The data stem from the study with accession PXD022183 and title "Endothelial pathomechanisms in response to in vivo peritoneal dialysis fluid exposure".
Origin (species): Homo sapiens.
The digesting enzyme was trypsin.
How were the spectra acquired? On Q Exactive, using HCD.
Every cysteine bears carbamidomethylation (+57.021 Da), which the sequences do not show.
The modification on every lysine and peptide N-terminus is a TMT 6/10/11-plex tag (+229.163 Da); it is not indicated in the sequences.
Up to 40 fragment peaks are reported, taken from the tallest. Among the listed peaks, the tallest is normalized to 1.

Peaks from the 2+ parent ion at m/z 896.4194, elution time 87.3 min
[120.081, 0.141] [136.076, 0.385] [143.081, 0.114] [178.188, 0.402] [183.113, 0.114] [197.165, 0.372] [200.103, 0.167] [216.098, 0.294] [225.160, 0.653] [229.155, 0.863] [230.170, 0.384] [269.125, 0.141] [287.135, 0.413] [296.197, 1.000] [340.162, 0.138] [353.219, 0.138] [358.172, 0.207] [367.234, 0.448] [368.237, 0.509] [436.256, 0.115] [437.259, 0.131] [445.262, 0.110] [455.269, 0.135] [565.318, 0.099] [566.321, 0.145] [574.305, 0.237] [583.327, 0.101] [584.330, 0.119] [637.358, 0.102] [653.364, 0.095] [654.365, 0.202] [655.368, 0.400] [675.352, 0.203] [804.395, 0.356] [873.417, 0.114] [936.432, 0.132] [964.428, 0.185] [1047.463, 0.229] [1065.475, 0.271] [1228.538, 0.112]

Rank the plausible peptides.
SQETECTYFSTPL [99%]

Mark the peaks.
m/z 229.155: y2
m/z 445.262: b2
m/z 574.305: b3
m/z 675.352: b4
m/z 804.395: b5
m/z 964.428: b6
m/z 1065.475: b7
m/z 1228.538: b8
m/z 1047.463: b7-H2O
m/z 936.432: a6
m/z 120.081: immonium F
m/z 136.076: immonium Y
m/z 230.170: whole tag

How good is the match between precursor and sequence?
Calculation gives m/z 896.4191, hence an error of +0.4 ppm.

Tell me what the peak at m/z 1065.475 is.
Peak at m/z 1065.475, assigned b7: the first 7 residues (SQETECT), charge 1+.

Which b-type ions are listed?
b2, b3, b4, b5, b6, b7 and b8.